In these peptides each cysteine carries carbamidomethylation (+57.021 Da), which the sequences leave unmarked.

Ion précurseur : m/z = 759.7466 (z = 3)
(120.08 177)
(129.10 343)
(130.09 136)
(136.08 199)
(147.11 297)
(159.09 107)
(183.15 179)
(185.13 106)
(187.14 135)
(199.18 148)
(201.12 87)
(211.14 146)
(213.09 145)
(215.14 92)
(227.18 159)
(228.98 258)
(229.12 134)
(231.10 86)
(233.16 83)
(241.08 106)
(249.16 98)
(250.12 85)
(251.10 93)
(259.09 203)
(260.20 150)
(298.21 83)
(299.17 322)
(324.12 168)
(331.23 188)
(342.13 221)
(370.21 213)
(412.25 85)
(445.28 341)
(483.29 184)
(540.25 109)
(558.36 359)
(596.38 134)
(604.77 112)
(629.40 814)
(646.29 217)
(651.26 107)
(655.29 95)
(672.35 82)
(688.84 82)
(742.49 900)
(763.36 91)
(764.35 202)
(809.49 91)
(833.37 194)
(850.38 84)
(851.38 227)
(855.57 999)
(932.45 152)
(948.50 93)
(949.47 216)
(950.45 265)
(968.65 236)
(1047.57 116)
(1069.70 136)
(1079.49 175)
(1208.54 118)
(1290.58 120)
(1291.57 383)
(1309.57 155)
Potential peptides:
#1 N[+0.9840]YKEDLSVEETILLALNALK - almost certain, 98%
PTMs: deamidation on N1 | Precursor mass error: +1.2 ppm | Matched intensity: 78% | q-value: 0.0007
Marked peaks: 147.11 y1, 260.20 y2, 331.23 y3, 445.28 y4, 558.36 y5, 629.40 y6, 742.49 y7, 855.57 y8, 968.65 y9, 1069.70 y10, 651.26 b5, 764.35 b6, 851.38 b7, 950.45 b8, 1079.49 b9, 540.25 b9^2+, 1208.54 b10, 604.77 b10^2+, 1309.57 b11, 655.29 b11^2+, 129.10 y1-H2O, 130.09 y1-NH3, 833.37 b7-H2O, 932.45 b8-H2O, 1291.57 b11-H2O, 646.29 b11-H2O^2+, 251.10 a2, 185.13 int(LA), 187.14 int(TI-CO), 199.18 int(IL-CO), 201.12 int(LS), 213.09 int(ET-H2O), 215.14 int(TI), 227.18 int(IL), 229.12 int(DL), 231.10 int(ET), 241.08 int(EE-H2O), 259.09 int(EE), 298.21 int(LLA), 299.17 int(ALN), 370.21 int(ALNA), 412.25 int(LALN), 136.08 imm. Y

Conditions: Sample conditions: organism: Metallosphaera javensis; material: whole cells; treatment: none (host monoculture). The protein sample was treated with trypsin for digestion. Instrument and fragmentation method: Orbitrap Exploris 480, HCD.